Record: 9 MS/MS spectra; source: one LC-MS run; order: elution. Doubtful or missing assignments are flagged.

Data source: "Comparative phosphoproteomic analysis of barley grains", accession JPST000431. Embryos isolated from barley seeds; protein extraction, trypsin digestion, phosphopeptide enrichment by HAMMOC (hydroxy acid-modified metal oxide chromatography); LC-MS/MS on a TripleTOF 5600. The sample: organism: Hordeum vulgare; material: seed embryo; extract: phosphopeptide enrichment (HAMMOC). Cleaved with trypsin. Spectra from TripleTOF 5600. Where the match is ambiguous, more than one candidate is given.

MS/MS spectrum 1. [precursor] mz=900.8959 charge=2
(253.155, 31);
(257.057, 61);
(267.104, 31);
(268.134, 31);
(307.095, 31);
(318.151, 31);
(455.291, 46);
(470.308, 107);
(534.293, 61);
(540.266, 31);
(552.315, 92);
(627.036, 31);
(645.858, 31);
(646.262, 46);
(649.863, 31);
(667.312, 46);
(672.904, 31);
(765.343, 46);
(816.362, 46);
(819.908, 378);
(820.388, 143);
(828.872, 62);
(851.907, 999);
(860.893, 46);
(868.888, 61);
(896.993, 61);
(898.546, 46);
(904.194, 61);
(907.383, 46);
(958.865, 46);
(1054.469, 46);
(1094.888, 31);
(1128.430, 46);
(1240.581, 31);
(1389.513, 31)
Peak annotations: -
Shortlist: not identified
Observed mass: 1799.777 Da

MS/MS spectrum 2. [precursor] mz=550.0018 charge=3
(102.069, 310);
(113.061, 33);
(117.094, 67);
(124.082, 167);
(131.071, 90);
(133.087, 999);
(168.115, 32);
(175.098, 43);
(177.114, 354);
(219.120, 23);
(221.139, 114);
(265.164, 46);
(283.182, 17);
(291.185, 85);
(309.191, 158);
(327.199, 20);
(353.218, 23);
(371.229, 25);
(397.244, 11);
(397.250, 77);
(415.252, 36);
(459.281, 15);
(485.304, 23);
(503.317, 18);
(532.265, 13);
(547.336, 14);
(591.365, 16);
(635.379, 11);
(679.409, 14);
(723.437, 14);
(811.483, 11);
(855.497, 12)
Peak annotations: -
Shortlist: unassigned
Observed mass: 1646.984 Da

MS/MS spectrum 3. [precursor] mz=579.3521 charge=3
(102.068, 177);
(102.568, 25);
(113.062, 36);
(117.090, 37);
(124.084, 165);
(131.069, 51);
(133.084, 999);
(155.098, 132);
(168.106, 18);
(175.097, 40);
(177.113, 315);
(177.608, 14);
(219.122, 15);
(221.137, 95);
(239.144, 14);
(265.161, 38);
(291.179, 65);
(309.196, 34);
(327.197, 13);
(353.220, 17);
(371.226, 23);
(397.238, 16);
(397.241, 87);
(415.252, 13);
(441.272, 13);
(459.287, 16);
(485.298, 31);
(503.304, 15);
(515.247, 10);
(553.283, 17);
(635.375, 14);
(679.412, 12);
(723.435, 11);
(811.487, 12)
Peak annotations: -
Shortlist: no reliable match
Observed mass: 1735.034 Da

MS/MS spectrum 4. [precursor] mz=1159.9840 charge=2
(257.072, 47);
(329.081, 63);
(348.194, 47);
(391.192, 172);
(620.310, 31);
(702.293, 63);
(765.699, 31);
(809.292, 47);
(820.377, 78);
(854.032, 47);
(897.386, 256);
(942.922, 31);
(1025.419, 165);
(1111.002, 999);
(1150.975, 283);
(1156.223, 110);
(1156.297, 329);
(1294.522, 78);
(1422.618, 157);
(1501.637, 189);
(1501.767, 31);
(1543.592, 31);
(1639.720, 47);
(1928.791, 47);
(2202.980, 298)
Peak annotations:
y3 +SER	391.192
y7	897.386
y9 +GA	1025.419
b3 +TVF	348.194
b11	1294.522
b13 +GA	1422.618
b17	1928.791
b14-H2O	1501.637
parent-H3PO4 2+	1111.002
parent-H2O 2+	1150.975
Shortlist: {"TVFSESS[Phospho]PELHGAPMYDSER": "very low, 35%", "TVFSES[Phospho]SPELHGAPMYDSER": "very low, 15%", "TVFS[Phospho]ESSPELHGAPMYDSER": "very low, 10%"}
The peaks do not settle the modification site.
Observed mass: 2317.953 Da

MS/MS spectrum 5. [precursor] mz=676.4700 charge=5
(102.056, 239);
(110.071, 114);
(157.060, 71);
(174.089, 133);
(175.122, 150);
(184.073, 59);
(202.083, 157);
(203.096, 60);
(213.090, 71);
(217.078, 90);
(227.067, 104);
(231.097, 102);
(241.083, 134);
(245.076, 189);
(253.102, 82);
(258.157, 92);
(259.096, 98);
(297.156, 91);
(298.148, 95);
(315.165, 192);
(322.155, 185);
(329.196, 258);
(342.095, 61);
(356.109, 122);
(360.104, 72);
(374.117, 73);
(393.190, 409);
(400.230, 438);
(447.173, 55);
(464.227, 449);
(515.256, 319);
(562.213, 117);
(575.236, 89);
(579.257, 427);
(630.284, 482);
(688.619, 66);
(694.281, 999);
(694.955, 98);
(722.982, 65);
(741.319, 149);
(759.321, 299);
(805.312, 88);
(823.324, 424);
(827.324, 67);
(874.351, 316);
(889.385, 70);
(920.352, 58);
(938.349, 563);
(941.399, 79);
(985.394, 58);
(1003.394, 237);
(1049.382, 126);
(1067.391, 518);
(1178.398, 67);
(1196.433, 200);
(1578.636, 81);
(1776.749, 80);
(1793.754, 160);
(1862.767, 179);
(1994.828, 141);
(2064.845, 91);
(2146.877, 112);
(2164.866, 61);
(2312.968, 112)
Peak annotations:
y2 +M[Oxidation]R	322.155
y3 +A	393.190
y4 +A	464.227
y5 +D	579.257
y6 +D	694.281
y7 +E	823.324
y8 +D	938.349
y9 +E	1067.391
y10 +E	1196.433
b2 +NS	202.083
b3 +I	315.165
b9	889.385
b15	1578.636
y2-CH4SO	258.157
y4-CH4SO	400.230
y5-CH4SO	515.256
y6-CH4SO	630.284
y7-CH4SO	759.321
y7-H2O	805.312
y8-CH4SO	874.351
y9-CH4SO	1003.394
y9-H2O	1049.382
b2-H2O	184.073
b3-H2O	297.156
b19-H2O	1862.767
b22-H2O	2164.866
a2	174.089
internal-ED-H2O	227.067
internal-TE	231.097
internal-ED	245.076
internal-DED-H2O	342.095
internal-EED-H2O	356.109
internal-DED	360.104
internal-EED	374.117
internal-HGHD	447.173
Imm-E	102.056
Imm-H	110.071
Shortlist: {"NSIAGHGHDHDHGQDTGGSNSTEEDEDDAAM[Oxidation]R": "high, 90%"}
Modifications: oxidation on M31
Bonds covered: 13 of 31
Observed mass: 3377.314 Da
Stretches of unproven order: N1-S2, A4-D9, H10-D15, T16-T22, M31-R32

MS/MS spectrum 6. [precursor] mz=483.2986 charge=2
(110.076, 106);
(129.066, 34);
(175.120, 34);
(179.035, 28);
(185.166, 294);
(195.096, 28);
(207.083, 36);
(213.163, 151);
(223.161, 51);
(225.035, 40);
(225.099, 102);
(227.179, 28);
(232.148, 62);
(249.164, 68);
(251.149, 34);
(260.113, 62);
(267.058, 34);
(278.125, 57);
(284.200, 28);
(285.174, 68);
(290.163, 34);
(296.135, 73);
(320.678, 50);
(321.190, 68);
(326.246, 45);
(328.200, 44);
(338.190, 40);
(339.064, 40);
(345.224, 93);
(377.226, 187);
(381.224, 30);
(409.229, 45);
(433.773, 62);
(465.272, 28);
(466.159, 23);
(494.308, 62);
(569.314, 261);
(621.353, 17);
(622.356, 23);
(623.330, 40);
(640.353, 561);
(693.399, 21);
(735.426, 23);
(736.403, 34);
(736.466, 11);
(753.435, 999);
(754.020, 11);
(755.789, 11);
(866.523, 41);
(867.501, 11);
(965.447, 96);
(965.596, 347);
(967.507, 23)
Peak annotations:
y1 +R	175.120
y3 +LG	345.224
y5 +SH	569.314
y6 +A	640.353
y6 2+	320.678
y7 +L	753.435
y7 2+	377.226
y8 +I	866.523
y8 2+	433.773
b2 +VI	213.163
b3 +L	326.246
y3-NH3	328.200
y6-NH3	623.330
y7-H2O	735.426
y7-NH3	736.403
a2	185.166
parent	965.596
internal-SH	225.099
internal-HL	251.149
internal-ASH-H2O	278.125
internal-ASH	296.135
Shortlist: {"VILASHLGR": "high, 90%"}
Modifications: none
Bonds covered: 6 of 8
Observed mass: 964.583 Da
Stretches of unproven order: S5-H6, L7-G8

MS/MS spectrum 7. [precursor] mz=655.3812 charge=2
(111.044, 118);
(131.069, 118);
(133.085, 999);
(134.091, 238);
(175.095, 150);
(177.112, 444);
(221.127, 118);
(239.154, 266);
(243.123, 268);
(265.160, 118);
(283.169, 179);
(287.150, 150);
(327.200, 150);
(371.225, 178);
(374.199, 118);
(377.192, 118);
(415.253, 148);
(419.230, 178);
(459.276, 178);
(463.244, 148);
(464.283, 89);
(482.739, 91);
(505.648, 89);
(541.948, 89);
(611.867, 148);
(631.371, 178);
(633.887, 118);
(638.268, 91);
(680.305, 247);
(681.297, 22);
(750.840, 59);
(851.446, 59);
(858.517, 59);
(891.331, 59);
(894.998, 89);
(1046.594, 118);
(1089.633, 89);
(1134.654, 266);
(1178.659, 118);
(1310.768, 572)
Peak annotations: -
Shortlist: no peptide assigned
Observed mass: 1308.748 Da

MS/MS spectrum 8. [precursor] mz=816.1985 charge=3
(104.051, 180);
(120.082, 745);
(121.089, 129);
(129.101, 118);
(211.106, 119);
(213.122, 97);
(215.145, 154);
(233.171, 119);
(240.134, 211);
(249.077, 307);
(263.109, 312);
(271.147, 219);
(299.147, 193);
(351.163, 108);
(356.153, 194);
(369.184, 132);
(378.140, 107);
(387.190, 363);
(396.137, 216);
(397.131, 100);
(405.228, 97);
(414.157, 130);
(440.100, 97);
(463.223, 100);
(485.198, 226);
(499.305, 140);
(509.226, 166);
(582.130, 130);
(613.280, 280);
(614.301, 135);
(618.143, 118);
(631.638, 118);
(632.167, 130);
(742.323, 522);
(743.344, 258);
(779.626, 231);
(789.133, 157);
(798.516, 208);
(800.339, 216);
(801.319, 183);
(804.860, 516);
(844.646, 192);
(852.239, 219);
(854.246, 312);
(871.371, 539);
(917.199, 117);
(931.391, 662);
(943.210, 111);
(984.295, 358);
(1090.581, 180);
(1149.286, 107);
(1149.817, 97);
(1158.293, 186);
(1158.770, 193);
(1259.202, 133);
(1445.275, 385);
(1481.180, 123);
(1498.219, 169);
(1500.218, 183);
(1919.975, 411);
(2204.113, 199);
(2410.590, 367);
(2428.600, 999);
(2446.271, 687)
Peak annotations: -
Shortlist: unassigned
Observed mass: 2445.574 Da

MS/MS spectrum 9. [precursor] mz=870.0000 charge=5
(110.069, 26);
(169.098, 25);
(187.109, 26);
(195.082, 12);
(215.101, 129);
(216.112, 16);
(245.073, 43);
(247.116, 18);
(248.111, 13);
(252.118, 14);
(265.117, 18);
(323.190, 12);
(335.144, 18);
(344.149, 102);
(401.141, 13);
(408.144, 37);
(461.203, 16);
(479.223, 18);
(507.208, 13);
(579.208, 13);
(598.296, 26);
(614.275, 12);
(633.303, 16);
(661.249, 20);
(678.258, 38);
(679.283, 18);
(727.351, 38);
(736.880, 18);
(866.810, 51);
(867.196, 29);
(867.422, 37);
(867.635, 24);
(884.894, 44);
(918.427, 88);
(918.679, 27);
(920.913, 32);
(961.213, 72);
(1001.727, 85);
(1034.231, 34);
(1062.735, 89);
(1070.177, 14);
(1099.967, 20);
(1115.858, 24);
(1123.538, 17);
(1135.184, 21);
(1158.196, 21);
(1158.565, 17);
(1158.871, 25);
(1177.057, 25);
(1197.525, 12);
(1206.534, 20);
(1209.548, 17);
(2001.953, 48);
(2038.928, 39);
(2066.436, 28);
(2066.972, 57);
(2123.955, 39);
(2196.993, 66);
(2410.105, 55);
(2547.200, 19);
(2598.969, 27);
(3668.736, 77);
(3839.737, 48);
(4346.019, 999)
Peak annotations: -
Shortlist: unidentified
Observed mass: 4344.964 Da